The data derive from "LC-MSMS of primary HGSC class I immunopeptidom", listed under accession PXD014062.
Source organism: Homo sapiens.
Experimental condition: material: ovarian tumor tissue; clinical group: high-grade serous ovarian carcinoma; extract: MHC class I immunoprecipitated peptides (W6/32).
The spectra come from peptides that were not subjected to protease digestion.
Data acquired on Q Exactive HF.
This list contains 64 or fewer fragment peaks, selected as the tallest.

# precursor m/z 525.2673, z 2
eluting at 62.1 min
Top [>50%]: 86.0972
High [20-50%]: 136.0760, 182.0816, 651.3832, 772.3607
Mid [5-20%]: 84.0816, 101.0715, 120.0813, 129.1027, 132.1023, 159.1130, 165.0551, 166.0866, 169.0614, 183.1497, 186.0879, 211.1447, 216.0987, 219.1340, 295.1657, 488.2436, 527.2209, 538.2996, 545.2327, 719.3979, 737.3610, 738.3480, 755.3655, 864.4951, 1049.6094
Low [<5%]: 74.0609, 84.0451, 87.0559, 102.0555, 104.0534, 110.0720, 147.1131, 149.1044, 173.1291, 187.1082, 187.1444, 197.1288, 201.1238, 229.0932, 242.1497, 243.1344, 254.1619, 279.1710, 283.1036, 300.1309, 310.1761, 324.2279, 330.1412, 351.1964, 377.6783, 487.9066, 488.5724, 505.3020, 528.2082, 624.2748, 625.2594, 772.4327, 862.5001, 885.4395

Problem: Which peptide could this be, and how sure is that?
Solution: SQNNTPILY
Match confidence: 99%
Other candidates: none found

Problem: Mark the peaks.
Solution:
* 182.0816 = y1
* 295.1657 = y2
* 505.3020 = y4
* 216.0987 = b2
* 330.1412 = b3
* 545.2327 = b5
* 755.3655 = b7
* 527.2209 = b5-H2O
* 528.2082 = b5-NH3
* 624.2748 = b6-H2O
* 625.2594 = b6-NH3
* 737.3610 = b7-H2O
* 738.3480 = b7-NH3
* 183.1497 = internal PI-CO
* 211.1447 = internal PI
* 229.0932 = internal NN
* 324.2279 = internal PIL
* 74.0609 = imm T
* 84.0451 = imm Q-NH3
* 86.0972 = imm L/I
* 87.0559 = imm N
* 101.0715 = imm Q
* 136.0760 = imm Y
Likely interfering peptide: GQNVLTVRY (2+), giving b2 186.0879, b3 300.1309, y4 538.2996, y5 651.3832, y7 864.4951